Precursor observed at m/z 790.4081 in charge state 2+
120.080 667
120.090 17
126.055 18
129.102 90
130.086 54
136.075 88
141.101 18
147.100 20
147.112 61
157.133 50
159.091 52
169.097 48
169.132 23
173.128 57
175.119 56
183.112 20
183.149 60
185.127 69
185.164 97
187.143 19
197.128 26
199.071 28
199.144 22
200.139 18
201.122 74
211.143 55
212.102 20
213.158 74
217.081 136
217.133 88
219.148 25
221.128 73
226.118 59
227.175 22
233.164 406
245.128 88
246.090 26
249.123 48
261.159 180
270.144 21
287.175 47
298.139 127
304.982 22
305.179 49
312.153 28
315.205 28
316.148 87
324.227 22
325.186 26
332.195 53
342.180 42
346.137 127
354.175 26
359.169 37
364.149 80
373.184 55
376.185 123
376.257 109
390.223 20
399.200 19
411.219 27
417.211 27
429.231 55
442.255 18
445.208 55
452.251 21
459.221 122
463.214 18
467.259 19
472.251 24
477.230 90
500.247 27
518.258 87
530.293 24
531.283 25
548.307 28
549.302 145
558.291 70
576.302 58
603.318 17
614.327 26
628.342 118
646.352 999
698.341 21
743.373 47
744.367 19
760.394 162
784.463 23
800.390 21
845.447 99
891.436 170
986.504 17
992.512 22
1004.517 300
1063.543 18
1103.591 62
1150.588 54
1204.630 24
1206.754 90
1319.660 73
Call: LFDTVIMNPPFGTK (0.99)
Calculated mass: 1578.8116 Da
Precursor mass error: -6.3 ppm
Matched intensity: 71%
Backbone bonds with an ion: 11 of 13
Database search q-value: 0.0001
Species: Mus musculus
Order not fixed by the main ion series: L1-F2, G12-T13
Fragment annotation: imm. F at 120.08, y(1)-H2O at 129.10, y(1)-NH3 at 130.09, y(1) at 147.11, internal TV-CO at 173.13, internal TV-H2O at 183.11, internal VI-CO at 185.16, internal DT-H2O at 199.07, internal TV at 201.12, internal NP at 212.10, internal VI at 213.16, internal DT at 217.08, a(2) at 233.16, internal IM at 245.13, internal MN at 246.09, b(2) at 261.16, internal DTV-H2O at 298.14, y(3) at 305.18, internal DTV at 316.15, internal PPF at 342.18, internal FDT-H2O at 346.14, internal FDT at 364.15, b(3) at 376.19, internal PPFG at 399.20, internal DTVI at 429.23, y(4) at 452.25, b(4)-H2O at 459.22, internal FDTV at 463.21, b(4) at 477.23, internal PPFGT at 500.25, y(5)-H2O at 531.28, a(5) at 548.31, y(5) at 549.30, b(5)-H2O at 558.29, b(5) at 576.30, y(6)-H2O at 628.34, y(6) at 646.35, y(7)-NH3 at 743.37, y(7) at 760.39, y(8) at 891.44, y(9)-H2O at 986.50, y(9) at 1004.52, y(10) at 1103.59, y(11) at 1204.63, y(12) at 1319.66

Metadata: The sample was taken from Mus musculus. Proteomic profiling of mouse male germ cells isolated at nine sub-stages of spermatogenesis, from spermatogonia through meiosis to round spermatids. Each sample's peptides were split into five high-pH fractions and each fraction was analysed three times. Sample conditions: material: male germ cells; fraction: fraction 5. The peptides result from digestion with trypsin. The mass spectrometer used was Q Exactive HF, with HCD as the fragmentation method.